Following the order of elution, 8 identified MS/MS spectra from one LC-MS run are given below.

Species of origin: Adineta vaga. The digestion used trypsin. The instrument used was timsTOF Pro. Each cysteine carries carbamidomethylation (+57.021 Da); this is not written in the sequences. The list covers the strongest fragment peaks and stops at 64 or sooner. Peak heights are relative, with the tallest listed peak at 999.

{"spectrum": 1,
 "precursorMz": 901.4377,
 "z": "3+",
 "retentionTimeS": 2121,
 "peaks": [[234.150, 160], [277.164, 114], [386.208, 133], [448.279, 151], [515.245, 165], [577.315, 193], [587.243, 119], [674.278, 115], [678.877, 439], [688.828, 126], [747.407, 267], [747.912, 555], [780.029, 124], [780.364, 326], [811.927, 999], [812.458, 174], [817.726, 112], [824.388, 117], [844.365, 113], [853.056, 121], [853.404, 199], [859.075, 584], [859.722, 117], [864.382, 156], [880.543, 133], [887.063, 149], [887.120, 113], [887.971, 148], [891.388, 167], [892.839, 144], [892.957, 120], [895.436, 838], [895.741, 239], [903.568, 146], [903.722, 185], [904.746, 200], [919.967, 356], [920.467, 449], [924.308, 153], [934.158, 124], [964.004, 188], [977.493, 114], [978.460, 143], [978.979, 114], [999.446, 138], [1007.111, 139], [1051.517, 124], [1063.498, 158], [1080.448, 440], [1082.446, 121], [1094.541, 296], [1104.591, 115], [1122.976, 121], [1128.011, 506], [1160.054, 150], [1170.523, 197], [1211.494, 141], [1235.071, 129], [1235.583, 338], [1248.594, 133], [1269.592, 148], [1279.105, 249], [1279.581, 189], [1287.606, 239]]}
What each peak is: 448.279 y(4), 577.315 y(5), 678.877 y(12) 2+, 747.407 y(13) 2+, 811.927 y(14) 2+, 919.967 y(16) 2+, 977.493 y(17) 2+, 1094.541 y(19) 2+, 1287.606 y(23) 2+, 386.208 b(4), 515.245 b(5), 864.382 b(8), 1080.448 b(10), 1063.498 b(19) 2+, 1128.011 b(20) 2+, 1235.071 b(22) 2+, 1279.105 y(23)-NH3 2+, 1269.592 b(23)-H2O 2+, 895.436 parent-H2O 3+, 920.467 y(16) 2+ 13C, 1235.583 b(22) 2+ 13C
Hits:
* KGAEESFDTDEHPRPQSTIETLSK (90%)
Formula: C114H180N32O44
Error: +3.0 ppm
Share of listed intensity explained: 48%
Precursor neutral mass: 2701.291 Da

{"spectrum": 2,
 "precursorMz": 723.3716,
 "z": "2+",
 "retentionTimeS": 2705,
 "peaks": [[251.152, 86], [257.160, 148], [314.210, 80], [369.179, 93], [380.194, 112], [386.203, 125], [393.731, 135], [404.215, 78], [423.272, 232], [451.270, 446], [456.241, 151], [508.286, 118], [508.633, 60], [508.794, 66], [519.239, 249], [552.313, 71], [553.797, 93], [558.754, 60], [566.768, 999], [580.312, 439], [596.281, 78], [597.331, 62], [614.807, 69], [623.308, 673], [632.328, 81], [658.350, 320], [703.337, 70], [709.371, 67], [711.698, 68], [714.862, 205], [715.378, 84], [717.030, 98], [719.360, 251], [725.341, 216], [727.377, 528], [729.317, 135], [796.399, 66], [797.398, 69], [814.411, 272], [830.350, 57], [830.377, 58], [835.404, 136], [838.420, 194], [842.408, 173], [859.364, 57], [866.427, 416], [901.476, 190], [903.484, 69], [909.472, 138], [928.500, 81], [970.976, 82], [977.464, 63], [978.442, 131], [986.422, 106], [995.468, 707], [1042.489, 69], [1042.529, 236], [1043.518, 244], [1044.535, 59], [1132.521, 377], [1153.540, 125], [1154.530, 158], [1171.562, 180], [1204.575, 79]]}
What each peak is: 404.215 y(3), 519.239 y(4), 632.328 y(5), 719.360 y(6), 866.427 y(7), 995.468 y(8), 1132.521 y(9), 566.768 y(9) 2+, 623.308 y(10) 2+, 314.210 b(3), 451.270 b(4), 580.312 b(5), 727.377 b(6), 814.411 b(7), 1042.529 b(9), 1171.562 b(10), 257.160 y(2)-H2O, 386.203 y(3)-H2O, 977.464 y(8)-H2O, 978.442 y(8)-NH3, 614.807 y(10)-NH3 2+, 709.371 b(6)-H2O, 796.399 b(7)-H2O, 909.472 b(8)-H2O, 1153.540 b(10)-H2O, 423.272 a(4), 552.313 a(5), 714.862 parent-NH3 2+, 251.152 internal LH, 380.194 internal LHE
Hits:
* SILHEFSIDEQK (99%)
Formula: C64H100N16O22
Error: +6.1 ppm
Share of listed intensity explained: 67%
Precursor neutral mass: 1444.729 Da
Apparently also in the isolation window: ARPMPDGLAEDIDKGEVTPR (3+, m/z 723.03): 456.241 b(4), 658.350 y(6), 725.341 b(7), 838.420 b(8), 901.476 y(8)

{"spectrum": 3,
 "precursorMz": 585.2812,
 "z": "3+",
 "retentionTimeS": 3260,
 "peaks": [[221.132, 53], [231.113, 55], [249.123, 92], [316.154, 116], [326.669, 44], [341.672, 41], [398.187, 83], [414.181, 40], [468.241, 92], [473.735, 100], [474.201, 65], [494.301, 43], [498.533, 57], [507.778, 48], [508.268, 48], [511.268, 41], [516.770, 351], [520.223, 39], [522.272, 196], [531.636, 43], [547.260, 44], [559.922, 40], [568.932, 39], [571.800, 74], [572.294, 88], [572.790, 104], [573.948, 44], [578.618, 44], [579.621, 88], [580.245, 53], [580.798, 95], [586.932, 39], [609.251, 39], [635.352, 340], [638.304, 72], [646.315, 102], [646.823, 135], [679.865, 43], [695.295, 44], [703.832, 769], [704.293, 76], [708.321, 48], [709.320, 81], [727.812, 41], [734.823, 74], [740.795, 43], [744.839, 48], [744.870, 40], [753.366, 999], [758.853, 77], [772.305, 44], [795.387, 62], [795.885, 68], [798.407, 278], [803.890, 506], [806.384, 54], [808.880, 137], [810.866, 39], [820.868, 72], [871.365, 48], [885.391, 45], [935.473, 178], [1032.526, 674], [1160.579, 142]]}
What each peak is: 522.272 y(4), 635.352 y(5), 798.407 y(6), 935.473 y(7), 468.241 y(7) 2+, 1032.526 y(8), 516.770 y(8) 2+, 1160.579 y(9), 580.798 y(9) 2+, 646.315 y(10) 2+, 703.832 y(11) 2+, 753.366 y(12) 2+, 803.890 y(13) 2+, 249.123 b(2), 231.113 b(2)-H2O, 221.132 a(2), 474.201 internal VDMQ, 511.268 internal PHYI
Hits:
* FTVDMQPHYIYSPR (99%)
Formula: C81H116N20O22S
Error: -4.3 ppm
Share of listed intensity explained: 64%
Precursor neutral mass: 1752.822 Da

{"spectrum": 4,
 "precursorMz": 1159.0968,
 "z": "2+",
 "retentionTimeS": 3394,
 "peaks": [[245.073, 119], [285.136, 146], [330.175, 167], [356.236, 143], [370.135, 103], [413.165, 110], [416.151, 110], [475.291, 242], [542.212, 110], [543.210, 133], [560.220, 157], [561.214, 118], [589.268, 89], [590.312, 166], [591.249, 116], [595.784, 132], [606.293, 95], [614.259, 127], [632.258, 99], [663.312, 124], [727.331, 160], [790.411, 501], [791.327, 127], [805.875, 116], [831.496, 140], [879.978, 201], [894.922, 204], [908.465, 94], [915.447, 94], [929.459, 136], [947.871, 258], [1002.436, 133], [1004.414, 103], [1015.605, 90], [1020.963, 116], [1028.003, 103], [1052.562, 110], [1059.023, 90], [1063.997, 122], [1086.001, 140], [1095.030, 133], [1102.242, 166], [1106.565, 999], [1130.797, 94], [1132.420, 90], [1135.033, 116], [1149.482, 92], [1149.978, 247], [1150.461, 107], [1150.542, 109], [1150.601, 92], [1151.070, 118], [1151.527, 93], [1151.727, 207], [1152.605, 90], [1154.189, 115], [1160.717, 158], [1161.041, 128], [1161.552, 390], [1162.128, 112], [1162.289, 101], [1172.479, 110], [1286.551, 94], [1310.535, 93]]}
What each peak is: 475.291 y(5), 590.312 y(6), 831.496 y(8), 1015.605 y(10), 560.220 b(5), 915.447 b(8), 542.212 b(5)-H2O, 1150.601 parent-NH3 2+
Hits:
* TDDEVVQKEEEAIKLDGLSAK (90%)
Formula: C98H165N25O39
Error: +4.1 ppm
Share of listed intensity explained: 11%
Precursor neutral mass: 2316.179 Da

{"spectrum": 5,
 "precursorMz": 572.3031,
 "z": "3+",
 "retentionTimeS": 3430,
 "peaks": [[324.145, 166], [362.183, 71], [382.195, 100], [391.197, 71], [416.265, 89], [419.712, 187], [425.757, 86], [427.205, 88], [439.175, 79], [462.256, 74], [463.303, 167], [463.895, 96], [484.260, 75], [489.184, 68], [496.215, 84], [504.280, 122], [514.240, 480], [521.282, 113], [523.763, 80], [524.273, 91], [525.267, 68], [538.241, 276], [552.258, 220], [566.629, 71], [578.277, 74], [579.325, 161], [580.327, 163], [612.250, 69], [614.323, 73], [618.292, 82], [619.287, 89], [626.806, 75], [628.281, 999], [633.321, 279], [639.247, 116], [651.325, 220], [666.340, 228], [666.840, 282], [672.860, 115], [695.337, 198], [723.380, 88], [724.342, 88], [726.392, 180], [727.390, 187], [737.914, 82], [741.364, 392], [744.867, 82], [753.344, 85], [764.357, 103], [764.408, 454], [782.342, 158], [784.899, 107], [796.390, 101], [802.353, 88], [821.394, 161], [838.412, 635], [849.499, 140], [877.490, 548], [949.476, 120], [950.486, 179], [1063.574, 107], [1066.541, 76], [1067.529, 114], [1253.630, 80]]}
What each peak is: 416.265 y(3), 579.325 y(4), 726.392 y(5), 950.486 y(7), 1063.574 y(8), 666.340 y(10) 2+, 521.282 b(5), 566.629 parent-NH3 3+, 666.840 y(10) 2+ 13C
Hits:
* GNVIHMISHFYLQR (90%)
Formula: C78H119N23O19S
Error: +5.9 ppm
Share of listed intensity explained: 13%
Precursor neutral mass: 1713.887 Da

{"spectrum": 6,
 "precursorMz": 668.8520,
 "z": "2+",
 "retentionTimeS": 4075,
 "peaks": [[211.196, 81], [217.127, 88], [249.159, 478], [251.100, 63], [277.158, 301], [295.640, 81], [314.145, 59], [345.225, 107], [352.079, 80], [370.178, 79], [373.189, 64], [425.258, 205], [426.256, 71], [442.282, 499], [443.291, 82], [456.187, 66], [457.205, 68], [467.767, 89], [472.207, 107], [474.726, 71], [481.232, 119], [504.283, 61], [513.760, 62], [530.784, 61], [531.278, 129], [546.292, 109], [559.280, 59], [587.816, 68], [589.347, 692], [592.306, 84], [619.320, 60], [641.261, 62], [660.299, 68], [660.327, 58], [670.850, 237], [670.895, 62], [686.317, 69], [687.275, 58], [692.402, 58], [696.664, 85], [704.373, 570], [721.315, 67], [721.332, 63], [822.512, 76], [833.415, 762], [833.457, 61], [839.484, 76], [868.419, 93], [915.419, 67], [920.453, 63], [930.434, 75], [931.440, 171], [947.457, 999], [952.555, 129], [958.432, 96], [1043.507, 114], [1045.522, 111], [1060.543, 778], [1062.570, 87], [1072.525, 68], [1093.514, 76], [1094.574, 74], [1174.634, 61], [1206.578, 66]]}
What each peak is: 345.225 y(3), 442.282 y(4), 589.347 y(5), 704.373 y(6), 833.415 y(7), 947.457 y(8), 1060.543 y(9), 277.158 b(2), 504.283 b(4), 930.434 y(8)-NH3, 1043.507 y(9)-NH3, 249.159 a(2), 472.207 internal LNED
Hits:
* YLLNEDFPGIR (99%)
Formula: C62H93N15O18
Error: +5.3 ppm
Share of listed intensity explained: 57%
Precursor neutral mass: 1335.689 Da

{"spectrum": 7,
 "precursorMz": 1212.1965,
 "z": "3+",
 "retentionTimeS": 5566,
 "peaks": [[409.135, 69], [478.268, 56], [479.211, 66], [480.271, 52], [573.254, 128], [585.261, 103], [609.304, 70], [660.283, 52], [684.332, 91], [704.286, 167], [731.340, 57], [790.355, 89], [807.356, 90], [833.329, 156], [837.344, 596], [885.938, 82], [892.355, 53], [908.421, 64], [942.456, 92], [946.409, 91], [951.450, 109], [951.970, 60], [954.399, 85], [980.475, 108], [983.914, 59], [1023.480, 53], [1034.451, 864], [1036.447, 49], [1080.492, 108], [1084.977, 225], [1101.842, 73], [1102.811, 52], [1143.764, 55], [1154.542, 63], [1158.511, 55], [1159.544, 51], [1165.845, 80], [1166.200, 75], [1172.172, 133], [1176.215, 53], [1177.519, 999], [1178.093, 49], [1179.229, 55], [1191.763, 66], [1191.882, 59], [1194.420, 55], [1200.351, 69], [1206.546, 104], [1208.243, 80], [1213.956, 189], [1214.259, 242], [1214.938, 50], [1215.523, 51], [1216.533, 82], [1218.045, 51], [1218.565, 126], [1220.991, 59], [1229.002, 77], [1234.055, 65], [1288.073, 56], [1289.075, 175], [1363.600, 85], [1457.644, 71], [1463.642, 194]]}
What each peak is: 609.304 y(4), 908.421 y(7), 983.914 y(16) 2+, 1288.073 y(21) 2+, 585.261 b(6), 684.332 b(7), 1080.492 b(21) 2+, 1218.045 b(23) 2+, 1457.644 y(11)-H2O, 942.456 b(18)-NH3 2+, 1206.546 parent-NH3 3+
Hits:
* AAQNEAVGFATNHIIMTMGSDFQYENANEWFK (90%)
Formula: C161H232N42O51S2
Error: -16.9 ppm
Share of listed intensity explained: 11%
Precursor neutral mass: 3633.568 Da

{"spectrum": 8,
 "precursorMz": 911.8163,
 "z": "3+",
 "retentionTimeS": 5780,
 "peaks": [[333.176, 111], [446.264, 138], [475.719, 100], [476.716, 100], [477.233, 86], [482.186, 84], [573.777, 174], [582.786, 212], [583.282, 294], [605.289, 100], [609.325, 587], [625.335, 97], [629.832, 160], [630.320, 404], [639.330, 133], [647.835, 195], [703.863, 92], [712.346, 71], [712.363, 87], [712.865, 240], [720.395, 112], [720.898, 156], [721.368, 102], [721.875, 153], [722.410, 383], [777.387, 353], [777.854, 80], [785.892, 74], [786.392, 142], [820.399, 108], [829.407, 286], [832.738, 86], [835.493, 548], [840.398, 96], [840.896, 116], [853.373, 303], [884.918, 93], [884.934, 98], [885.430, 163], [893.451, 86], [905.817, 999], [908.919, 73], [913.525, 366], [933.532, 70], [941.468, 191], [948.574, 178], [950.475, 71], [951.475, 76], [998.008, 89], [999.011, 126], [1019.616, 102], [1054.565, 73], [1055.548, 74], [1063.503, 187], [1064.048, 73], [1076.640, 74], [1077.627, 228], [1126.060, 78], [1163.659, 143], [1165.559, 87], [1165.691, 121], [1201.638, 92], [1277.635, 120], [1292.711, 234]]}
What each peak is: 333.176 y(3), 446.264 y(4), 609.325 y(5), 722.410 y(6), 835.493 y(7), 948.574 y(8), 1019.616 y(9), 1076.640 y(10), 1163.659 y(11), 1292.711 y(12), 720.395 y(13) 2+, 712.346 b(13)-H2O 2+, 477.233 internal SIFE, 720.898 y(13) 2+ 13C
Hits:
* EPNGDDKQPISIFESGAILIYLADK (90%)
Formula: C123H193N29O41
Error: +13.2 ppm
Share of listed intensity explained: 27%
Precursor neutral mass: 2732.427 Da